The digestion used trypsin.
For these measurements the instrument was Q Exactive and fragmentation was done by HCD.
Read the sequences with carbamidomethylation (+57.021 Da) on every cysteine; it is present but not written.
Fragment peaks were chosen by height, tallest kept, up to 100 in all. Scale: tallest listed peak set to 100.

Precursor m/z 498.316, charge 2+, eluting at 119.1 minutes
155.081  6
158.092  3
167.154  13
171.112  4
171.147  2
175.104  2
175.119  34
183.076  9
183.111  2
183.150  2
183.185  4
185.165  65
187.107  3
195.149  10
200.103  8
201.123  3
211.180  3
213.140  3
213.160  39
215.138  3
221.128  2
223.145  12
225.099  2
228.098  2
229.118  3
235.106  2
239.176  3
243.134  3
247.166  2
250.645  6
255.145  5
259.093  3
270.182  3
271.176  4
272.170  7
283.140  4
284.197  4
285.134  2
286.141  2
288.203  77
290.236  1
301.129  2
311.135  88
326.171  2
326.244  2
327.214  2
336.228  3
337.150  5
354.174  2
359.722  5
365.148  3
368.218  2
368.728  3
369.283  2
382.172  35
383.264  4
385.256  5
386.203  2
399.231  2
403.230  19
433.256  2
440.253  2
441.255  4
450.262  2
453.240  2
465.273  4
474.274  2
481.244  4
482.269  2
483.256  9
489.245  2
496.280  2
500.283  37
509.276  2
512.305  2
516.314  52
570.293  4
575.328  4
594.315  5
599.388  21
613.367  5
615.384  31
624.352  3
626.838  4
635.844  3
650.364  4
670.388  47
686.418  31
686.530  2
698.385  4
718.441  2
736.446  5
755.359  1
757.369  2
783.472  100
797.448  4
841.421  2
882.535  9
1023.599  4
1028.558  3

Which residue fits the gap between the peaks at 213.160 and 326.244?
Taking the difference yields 113.084, in agreement with leucine or isoleucine (L/I), residue mass 113.084.

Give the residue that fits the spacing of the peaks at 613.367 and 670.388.
The residue matching the gap of 57.021 is glycine (G), residue mass 57.021.

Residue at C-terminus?
Residue: arginine (R).

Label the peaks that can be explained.
158.092 is y1-NH3, 171.112 is internal LG, 175.119 is y1, 185.165 is a2, 195.149 is b2-H2O, 201.123 is internal LD-CO, 213.160 is b2, 229.118 is internal LD, 250.645 is y4^2+, 270.182 is internal VLG, 284.197 is internal LGL, 326.171 is internal PLD, 326.244 is b3, 383.264 is b4, 386.203 is y3-NH3, 403.230 is y3, 433.256 is y8-NH3^2+, 482.269 is y4-H2O, 483.256 is y4-NH3, 500.283 is y4, 613.367 is y5, 670.388 is y6, 783.472 is y7, 882.535 is y8

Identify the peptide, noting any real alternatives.
IVLGLPLDR (0.90) / IVLGLPDLR (0.10)
Two adjacent residues could be the other way round.

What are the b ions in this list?
b2, b3 and b4.

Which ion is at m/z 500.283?
The ion at m/z 500.283 is y4, corresponding to the last 4 residues (PLDR), charge 1+.